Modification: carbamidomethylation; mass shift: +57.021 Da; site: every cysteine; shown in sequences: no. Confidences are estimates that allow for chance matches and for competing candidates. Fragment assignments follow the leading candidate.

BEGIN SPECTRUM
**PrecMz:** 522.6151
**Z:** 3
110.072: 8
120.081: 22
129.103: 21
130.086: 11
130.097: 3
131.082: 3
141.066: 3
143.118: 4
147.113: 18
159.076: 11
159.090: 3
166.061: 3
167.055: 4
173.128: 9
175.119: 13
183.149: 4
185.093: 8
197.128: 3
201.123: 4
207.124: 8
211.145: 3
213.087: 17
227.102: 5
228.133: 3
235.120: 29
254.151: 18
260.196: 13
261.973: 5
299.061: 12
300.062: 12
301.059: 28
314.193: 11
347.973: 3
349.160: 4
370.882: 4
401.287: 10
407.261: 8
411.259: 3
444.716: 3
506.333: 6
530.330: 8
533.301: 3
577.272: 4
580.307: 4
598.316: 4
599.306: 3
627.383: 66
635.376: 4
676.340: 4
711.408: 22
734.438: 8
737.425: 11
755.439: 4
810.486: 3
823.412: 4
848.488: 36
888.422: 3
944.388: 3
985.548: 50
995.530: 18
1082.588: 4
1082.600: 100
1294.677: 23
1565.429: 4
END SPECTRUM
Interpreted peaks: {"147.113": "y1", "260.196": "y2", "407.261": "y3", "506.333": "y4", "635.376": "y5", "734.438": "y6", "848.488": "y7", "985.548": "y8", "1082.600": "y9", "599.306": "y10²⁺", "1294.677": "y11", "159.076": "b2", "129.103": "y1-H2O", "130.086": "y1-NH3", "141.066": "b2-H2O", "254.151": "b3-H2O", "131.082": "a2", "173.128": "internal SI-CO", "183.149": "internal IP-CO", "185.093": "internal PD-CO", "201.123": "internal SI", "207.124": "internal PH-CO", "211.145": "internal IP", "213.087": "internal PD", "235.120": "internal PH", "349.160": "internal PHN", "577.272": "internal PHNVE", "676.340": "internal PHNVEV", "110.072": "imm H", "120.081": "imm F"}
ID: ASIPDPHNVEVFLK (0.99)
PTMs: none
Calculated mass: 1564.8249 Da
Precursor error: -0.9 ppm
Backbone bonds with an ion: 12 of 13
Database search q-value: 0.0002
Neutral mass: 1564.823 Da
Stretches of unproven order: A1-S2

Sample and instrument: The material is from Verticillium dahliae JR2. The study tests whether the clock proteins Frq and Frh of the plant pathogenic fungus Verticillium dahliae form a complex, and whether this depends on arginine 806 of Frh. GFP pull-downs from strains expressing Frh-GFP or Frh(R806H)-GFP were compared with a wild-type control carrying free GFP, in three biological replicates. Conditions of this sample: strain: JR2; material: mycelium; medium: simulated xylem medium; time: 2 days; extract: GFP pull-down eluate. The proteins had been digested by trypsin. Spectrometer: Q Exactive HF. Fragment m/z values are singly charged equivalents where a charge could be assigned, and as recorded otherwise.